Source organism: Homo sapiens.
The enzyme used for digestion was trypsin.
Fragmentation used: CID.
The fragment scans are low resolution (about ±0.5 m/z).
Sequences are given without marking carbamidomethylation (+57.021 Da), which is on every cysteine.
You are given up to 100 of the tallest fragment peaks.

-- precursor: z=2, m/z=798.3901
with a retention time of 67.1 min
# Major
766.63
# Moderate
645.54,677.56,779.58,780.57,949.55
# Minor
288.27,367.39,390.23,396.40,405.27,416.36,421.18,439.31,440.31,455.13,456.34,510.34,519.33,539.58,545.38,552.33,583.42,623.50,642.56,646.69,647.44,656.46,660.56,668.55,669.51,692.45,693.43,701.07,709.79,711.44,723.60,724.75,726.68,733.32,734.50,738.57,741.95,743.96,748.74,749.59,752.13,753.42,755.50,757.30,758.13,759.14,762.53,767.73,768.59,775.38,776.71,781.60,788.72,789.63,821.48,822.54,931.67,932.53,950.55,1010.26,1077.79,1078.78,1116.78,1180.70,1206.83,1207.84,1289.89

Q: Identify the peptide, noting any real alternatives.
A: LEM(+15.99)EKQEFEQLR (prob. 99%)

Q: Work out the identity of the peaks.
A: 677.56 = y10²⁺; 949.55 = y7; 789.63 = precursor-H2O²⁺; 668.55 = y10-H2O²⁺; 821.48 = y6; 692.45 = y5; 950.55 = y7 iso1; 416.36 = y3; 932.53 = y7-NH3; 693.43 = y5 iso1; 545.38 = y4; 711.44 = b11²⁺; 775.38 = b6; 822.54 = y6 iso1; 647.44 = b5; 741.95 = y11²⁺; 519.33 = b4

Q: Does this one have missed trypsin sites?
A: No cut occurred after K5, so the count is 1.